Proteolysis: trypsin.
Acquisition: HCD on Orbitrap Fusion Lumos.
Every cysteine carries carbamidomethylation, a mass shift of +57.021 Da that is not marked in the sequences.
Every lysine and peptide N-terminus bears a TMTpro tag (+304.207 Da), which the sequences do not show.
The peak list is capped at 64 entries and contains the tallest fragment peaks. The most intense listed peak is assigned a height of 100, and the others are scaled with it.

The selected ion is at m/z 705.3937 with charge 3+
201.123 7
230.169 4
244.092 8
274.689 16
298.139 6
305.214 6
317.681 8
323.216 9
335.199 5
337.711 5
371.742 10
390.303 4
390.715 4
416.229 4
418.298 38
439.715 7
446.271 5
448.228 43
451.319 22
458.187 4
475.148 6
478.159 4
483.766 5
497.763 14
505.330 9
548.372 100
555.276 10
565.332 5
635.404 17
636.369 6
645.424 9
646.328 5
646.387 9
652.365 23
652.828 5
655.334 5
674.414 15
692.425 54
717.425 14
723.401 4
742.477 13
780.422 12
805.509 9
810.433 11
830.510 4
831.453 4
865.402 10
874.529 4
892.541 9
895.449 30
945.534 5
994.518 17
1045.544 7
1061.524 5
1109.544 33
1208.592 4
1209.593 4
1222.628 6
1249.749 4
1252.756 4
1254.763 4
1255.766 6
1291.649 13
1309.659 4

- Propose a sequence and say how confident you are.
  ISM(ox)QDVDLSLGSPK [0.99]

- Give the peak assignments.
  548.372,y2
692.425,y4
418.298,b1
1109.544,b7
895.449,b5
652.365,b3
451.319,y1
635.404,y3
994.518,b6
274.689,y2 2+
674.414,y4-H2O
1291.649,b9-H2O
780.422,b4
505.330,b2
892.541,y6
805.509,y5
244.092,int QD
201.123,int LS
1045.544,b7-CH4SO
305.214,cleaved tag
1222.628,b8
337.711,y4-H2O 2+
874.529,y6-H2O
478.159,int SM(ox)QD
390.303,a1
458.187,int QDVD
831.453,b5-CH4SO
1309.659,b9

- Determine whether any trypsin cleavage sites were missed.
  Count: 0.

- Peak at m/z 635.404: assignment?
  The peak at m/z 635.404 belongs to y3, i.e. the last 3 residues (SPK), charge 1+.